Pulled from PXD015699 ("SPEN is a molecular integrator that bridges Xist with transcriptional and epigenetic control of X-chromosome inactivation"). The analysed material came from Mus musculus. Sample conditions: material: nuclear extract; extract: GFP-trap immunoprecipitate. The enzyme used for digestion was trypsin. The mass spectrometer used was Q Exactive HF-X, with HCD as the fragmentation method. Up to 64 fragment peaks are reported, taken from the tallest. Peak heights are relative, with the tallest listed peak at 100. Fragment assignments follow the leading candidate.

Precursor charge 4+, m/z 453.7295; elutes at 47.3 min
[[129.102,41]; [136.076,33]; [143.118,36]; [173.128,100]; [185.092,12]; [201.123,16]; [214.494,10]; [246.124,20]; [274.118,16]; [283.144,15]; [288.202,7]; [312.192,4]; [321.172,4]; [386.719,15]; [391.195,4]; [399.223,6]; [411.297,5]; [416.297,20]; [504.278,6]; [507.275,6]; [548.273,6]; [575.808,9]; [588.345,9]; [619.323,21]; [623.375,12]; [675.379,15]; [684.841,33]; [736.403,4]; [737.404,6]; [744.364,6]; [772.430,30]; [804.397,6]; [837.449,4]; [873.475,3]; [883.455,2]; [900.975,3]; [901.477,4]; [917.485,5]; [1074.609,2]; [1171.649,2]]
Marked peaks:
| m/z | ion |
|---|---|
| 143.118 | a2 |
| 391.195 | y3 |
| 507.275 | y9(2+) |
| 575.808 | y10(2+) |
| 619.323 | y11(2+) |
| 684.841 | y12(2+) |
| 744.364 | y7 |
Candidates: {"GLSWMSHLRPGQASER": "90%"}
Theoretical neutral mass: 1810.8897 Da
Precursor mass error: -0.4 ppm
Intensity explained: 21%
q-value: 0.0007
Protein match: Pogo transposable element with ZNF domain (Pogz, Q8BZH4)
Species: Mus musculus
Precursor neutral mass: 1810.889 Da
Another precursor seems to contribute: TVYFKPSLTPSGDLRK [z=4] - b2 201.123, y3 416.297, y5 588.345, y6 675.379, b6 736.403, y7 772.430, y8 873.475